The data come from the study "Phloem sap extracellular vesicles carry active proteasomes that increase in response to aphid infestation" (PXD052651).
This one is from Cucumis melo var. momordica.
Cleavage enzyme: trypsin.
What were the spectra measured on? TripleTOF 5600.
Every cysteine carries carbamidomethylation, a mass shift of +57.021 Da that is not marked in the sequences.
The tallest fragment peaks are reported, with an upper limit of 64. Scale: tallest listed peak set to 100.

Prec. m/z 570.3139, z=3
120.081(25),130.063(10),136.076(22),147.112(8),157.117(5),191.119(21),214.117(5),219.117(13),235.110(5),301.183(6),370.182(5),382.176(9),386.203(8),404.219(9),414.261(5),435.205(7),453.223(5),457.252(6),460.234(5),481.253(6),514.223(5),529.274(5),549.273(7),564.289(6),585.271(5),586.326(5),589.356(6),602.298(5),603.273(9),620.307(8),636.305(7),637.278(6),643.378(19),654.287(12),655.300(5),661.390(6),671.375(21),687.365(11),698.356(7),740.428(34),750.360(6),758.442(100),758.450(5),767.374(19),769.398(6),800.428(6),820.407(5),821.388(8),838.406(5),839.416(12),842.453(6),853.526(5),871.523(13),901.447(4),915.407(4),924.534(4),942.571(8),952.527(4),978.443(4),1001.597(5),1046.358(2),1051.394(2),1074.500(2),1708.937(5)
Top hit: AFYASNIAIPSGISGLK [firm]
Mods: none; Formula: C79H125N19O23; Calculated monoisotopic mass: 1707.9196 Da; Precursor error: +0.2 ppm; Explained intensity: 59%; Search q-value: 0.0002; From protein: mannosyl-glycoprotein endo-beta-N-acetylglucosaminidase (E5676_scaffold529G00270, A0A5A7SX49); Residues: 643-659; Organism: Cucumis melo; Neutral mass: 1707.920 Da; Stretches of unproven order: A1-F2, A4-N6, S11-L16
Marked peaks: 147.112 is y1; 661.390 is y7; 758.442 is y8; 871.523 is y9; 942.571 is y10; 219.117 is b2; 382.176 is b3; 654.287 is b6; 767.374 is b7; 838.406 is b8; 643.378 is y7-H2O; 740.428 is y8-H2O; 853.526 is y9-H2O; 924.534 is y10-H2O; 435.205 is b4-H2O; 750.360 is b7-NH3; 820.407 is b8-H2O; 821.388 is b8-NH3; 191.119 is a2; 1708.937 is prec; 386.203 is int. ASNI; 120.081 is F immonium; 136.076 is Y immonium